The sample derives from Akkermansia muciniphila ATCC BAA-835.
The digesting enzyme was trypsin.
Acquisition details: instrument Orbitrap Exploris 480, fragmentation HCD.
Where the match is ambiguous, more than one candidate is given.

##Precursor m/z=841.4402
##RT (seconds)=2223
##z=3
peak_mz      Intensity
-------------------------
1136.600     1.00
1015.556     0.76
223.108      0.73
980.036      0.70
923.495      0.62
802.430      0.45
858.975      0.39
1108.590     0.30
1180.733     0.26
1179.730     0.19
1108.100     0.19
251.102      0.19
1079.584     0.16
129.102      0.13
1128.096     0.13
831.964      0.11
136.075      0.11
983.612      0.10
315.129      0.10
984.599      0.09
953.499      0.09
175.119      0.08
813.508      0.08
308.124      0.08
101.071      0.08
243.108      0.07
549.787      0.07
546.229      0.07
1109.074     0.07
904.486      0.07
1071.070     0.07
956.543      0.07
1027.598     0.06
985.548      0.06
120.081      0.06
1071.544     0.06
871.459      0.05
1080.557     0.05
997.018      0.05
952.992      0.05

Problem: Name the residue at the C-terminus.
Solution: R (arginine).

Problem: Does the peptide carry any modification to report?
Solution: The answer is no.

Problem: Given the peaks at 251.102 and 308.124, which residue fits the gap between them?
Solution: For a gap of 57.022, the match is glycine (G), with residue mass 57.021.

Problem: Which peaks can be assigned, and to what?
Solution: 175.119: y1, 904.486: y8, 802.430: y14++, 858.975: y15++, 923.495: y16++, 980.036: y17++, 1015.556: y18++, 1079.584: y19++, 1108.100: y20++, 1136.600: y21++, 251.102: b2, 308.124: b3, 1071.070: y19-NH3++, 1128.096: y21-NH3++, 546.229: b6-H2O, 223.108: a2, 243.108: internal-GGQ, 101.071: imm Q, 120.081: imm F, 136.075: imm Y

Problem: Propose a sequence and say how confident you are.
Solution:
1. SYGGQALELPRLEGFSSTNIINR | almost certain

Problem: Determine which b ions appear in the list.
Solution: b2 and b3.

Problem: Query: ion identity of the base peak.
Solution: The annotation at m/z 1136.600 is y21++, which stands for the last 21 residues (GGQALELPRLEGFSSTNIINR), charge 2+.